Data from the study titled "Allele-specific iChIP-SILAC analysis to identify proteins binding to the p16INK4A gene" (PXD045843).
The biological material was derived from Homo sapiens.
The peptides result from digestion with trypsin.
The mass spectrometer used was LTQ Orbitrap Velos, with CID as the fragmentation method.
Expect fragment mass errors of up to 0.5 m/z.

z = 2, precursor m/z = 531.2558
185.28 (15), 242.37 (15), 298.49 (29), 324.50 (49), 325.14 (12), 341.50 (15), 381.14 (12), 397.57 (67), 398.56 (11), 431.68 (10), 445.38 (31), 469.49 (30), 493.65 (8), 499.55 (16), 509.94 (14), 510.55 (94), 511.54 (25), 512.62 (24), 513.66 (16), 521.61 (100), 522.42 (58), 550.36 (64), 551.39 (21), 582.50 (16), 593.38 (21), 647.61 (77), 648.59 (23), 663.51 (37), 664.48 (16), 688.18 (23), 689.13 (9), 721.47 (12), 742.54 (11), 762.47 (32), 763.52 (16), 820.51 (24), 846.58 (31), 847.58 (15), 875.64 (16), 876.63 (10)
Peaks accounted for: y1+ 185.28, y2+ 242.37, y3+ 341.50, y7++ 445.38, y4+ 469.49, y5+ 582.50, b5+ 593.38, b6+ 721.47, y6+ 742.54, b7+ 820.51
Candidates:
- GDFC(+57.02)IQVGR(+10.01) 0.99
PTMs: carbamidomethylation on C4 and a heavy SILAC label on R9 | Elemental formula: C38[13C]6H70N10[15N]4O14S | Mass error: -2.7 ppm | Share of listed intensity explained: 17% | Cleavages seen: 7 of 8 | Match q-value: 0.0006